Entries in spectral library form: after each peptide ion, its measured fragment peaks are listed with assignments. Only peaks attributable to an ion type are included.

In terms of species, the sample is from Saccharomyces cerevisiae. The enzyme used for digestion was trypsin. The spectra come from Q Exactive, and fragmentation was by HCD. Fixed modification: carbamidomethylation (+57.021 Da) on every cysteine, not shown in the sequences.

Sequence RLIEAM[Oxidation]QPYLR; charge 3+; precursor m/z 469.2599
1. 101.072 | 12 <Q immonium>
2. 102.056 | 2 <E immonium>
3. 112.088 | 1 <R-NH3 immonium>
4. 136.076 | 3 <Y immonium>
5. 158.093 | 1 <y1-NH3>
6. 175.119 | 13 <y1>
7. 219.080 | 2 <internal AM[Oxidation]>
8. 233.129 | 4 <internal PY-CO>
9. 256.662 | 2 <b4++>
10. 261.123 | 3 <internal PY>
11. 270.193 | 2 <b2>
12. 271.176 | 3 <y2-NH3>
13. 274.663 | 15 <y4++>
14. 276.101 | 2 <internal M[Oxidation]Q>
15. 283.176 | 2 <b5-H2O++>
16. 288.204 | 6 <y2>
17. 292.181 | 5 <b5++>
18. 355.281 | 3 <a3>
19. 356.694 | 1 <b6-H2O++>
20. 365.700 | 10 <b6++>
21. 383.277 | 12 <b3>
22. 412.208 | 1 <y6++>
23. 434.238 | 1 <y3-NH3>
24. 447.927 | 8 <precursor-CH4SO+++>
25. 451.266 | 10 <y3>
26. 484.324 | 3 <a4>
27. 512.320 | 29 <b4>
28. 531.290 | 3 <y4-NH3>
29. 548.320 | 100 <y4>
30. 555.362 | 6 <a5>
31. 565.344 | 7 <b5-H2O>
32. 583.357 | 63 <b5>
33. 659.354 | 15 <y5-NH3>
34. 676.378 | 18 <y5>
35. 730.392 | 20 <b6>
36. 794.455 | 2 <b7-CH4SO>
37. 830.448 | 3 <y7-CH4SO>
38. 858.451 | 5 <b7>
Estimated probability: 99%

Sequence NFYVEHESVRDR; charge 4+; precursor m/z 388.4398
1. 110.072 | 23 <H immonium>
2. 120.081 | 53 <F immonium>
3. 136.076 | 89 <Y immonium>
4. 175.119 | 36 <y1>
5. 201.123 | 20 <internal VE-CO>
6. 229.118 | 8 <internal VE>
7. 234.124 | 28 <a2>
8. 245.093 | 10 <b2-NH3>
9. 300.155 | 37 <y7+++>
10. 316.678 | 23 <y5++>
11. 343.170 | 12 <y8+++>
12. 376.192 | 100 <y9+++>
13. 381.199 | 36 <y6++>
14. 430.546 | 32 <y10+++>
15. 440.722 | 6 <y7-H2O++>
16. 441.214 | 9 <y7-NH3++>
17. 449.729 | 81 <y7++>
18. 505.245 | 26 <y8-H2O++>
19. 514.250 | 98 <y8++>
20. 563.784 | 69 <y9++>
21. 632.353 | 14 <y5>
22. 645.314 | 10 <y10++>
Estimated probability: 99%

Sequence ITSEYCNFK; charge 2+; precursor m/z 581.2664
1. 84.045 | 4 <E-H2O immonium>
2. 84.082 | 11 <K-NH3 immonium>
3. 86.097 | 100 <L/I immonium>
4. 87.056 | 5 <N immonium>
5. 102.056 | 4 <E immonium>
6. 120.081 | 20 <F immonium>
7. 129.103 | 21 <y1-H2O>
8. 130.087 | 6 <y1-NH3>
9. 136.076 | 20 <Y immonium>
10. 147.113 | 15 <y1>
11. 161.093 | 3 <internal TS-CO>
12. 171.077 | 4 <internal TS-H2O>
13. 187.144 | 29 <a2>
14. 189.087 | 4 <internal TS>
15. 197.129 | 8 <b2-H2O>
16. 215.139 | 19 <b2>
17. 217.082 | 3 <internal SE>
18. 284.159 | 5 <b3-H2O>
19. 408.224 | 7 <y3>
20. 568.251 | 8 <y4>
21. 731.318 | 16 <y5>
22. 860.357 | 7 <y6>
23. 947.396 | 37 <y7>
24. 1048.442 | 19 <y8>
Estimated probability: 99%

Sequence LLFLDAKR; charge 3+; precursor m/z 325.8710
1. 84.082 | 4 <K-NH3 immonium>
2. 86.097 | 100 <L/I immonium>
3. 88.040 | 4 <D immonium>
4. 120.081 | 35 <F immonium>
5. 175.120 | 8 <y1>
6. 187.629 | 10 <y3++>
7. 199.181 | 16 <a2>
8. 227.176 | 3 <b2>
9. 233.165 | 26 <internal LF-CO>
10. 245.147 | 3 <y4++>
11. 261.162 | 7 <internal LF>
12. 301.685 | 7 <y5++>
13. 374.250 | 9 <b3>
14. 375.219 | 19 <y6++>
15. 431.762 | 7 <y7++>
16. 489.278 | 28 <y4>
17. 602.363 | 21 <b5>
18. 749.428 | 4 <y6>
Estimated probability: 99%

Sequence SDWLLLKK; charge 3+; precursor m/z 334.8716
1. 84.082 | 24 <K-NH3 immonium>
2. 86.097 | 100 <L/I immonium>
3. 88.040 | 6 <D immonium>
4. 129.103 | 65 <y1-H2O>
5. 130.087 | 11 <y1-NH3>
6. 147.113 | 21 <y1>
7. 159.092 | 46 <W immonium>
8. 175.072 | 38 <a2>
9. 203.067 | 23 <b2>
10. 275.208 | 21 <y2>
11. 307.736 | 8 <y5++>
12. 388.293 | 24 <y3>
13. 389.147 | 10 <b3>
14. 392.260 | 24 <y6-NH3++>
15. 400.775 | 22 <y6++>
16. 415.198 | 7 <internal DWL>
17. 458.287 | 17 <y7++>
18. 501.376 | 39 <y4>
19. 614.461 | 43 <y5>
Estimated probability: 99%